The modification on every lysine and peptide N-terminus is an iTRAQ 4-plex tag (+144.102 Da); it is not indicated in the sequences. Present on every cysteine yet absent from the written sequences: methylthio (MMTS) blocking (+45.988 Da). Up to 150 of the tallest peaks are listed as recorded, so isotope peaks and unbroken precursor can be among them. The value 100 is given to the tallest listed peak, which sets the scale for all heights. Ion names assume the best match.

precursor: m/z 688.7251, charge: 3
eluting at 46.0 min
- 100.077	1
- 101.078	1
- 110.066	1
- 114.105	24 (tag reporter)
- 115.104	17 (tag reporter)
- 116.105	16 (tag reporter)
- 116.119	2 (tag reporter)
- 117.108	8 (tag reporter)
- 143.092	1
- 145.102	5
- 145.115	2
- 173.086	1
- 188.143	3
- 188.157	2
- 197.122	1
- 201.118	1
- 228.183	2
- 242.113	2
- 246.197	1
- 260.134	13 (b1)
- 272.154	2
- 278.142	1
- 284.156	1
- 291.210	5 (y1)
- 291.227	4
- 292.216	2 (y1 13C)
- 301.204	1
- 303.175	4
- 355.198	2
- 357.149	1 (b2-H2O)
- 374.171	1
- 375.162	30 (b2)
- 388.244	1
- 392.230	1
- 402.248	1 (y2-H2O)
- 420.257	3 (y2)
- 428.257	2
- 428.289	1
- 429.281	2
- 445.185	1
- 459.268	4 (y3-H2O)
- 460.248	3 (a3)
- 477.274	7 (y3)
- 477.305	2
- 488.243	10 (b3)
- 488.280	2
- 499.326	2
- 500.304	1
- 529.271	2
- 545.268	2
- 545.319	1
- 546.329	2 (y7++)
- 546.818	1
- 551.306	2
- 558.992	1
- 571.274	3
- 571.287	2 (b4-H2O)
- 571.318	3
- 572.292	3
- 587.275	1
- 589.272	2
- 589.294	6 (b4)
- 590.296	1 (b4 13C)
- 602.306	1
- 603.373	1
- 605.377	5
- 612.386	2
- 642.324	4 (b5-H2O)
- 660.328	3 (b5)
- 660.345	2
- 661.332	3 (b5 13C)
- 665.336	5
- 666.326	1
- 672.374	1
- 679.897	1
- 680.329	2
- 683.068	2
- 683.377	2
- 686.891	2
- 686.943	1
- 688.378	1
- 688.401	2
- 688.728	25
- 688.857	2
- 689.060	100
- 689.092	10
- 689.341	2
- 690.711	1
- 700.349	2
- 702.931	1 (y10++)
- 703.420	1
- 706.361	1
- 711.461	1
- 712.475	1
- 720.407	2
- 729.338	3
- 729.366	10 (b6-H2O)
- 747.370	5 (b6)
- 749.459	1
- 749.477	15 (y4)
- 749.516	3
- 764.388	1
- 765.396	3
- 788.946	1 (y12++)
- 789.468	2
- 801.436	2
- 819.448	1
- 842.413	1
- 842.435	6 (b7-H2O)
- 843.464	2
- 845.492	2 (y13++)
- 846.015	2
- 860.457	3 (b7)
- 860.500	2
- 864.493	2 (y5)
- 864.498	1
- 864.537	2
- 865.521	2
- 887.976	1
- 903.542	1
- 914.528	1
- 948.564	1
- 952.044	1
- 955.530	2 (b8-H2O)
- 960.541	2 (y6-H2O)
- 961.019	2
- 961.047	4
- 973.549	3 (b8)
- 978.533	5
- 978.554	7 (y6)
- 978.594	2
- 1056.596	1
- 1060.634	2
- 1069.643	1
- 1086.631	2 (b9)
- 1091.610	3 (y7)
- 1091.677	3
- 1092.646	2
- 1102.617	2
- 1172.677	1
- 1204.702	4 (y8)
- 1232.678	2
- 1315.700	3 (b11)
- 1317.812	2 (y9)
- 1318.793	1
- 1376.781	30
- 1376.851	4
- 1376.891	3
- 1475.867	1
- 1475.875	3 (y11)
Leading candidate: DDLTASLILNDKGEK
Confidence: 99%
Could also be: none found
Mods: only the fixed ones
Intensity explained: 40%
Backbone bonds with an ion: 14 of 14
Observed mass: 2063.153 Da
Residues whose order the peaks leave open: none

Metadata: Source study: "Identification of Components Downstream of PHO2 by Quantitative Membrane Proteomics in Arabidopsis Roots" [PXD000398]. Material from Arabidopsis thaliana was analysed. Proteins were digested with trypsin. Acquisition was done on TripleTOF 5600.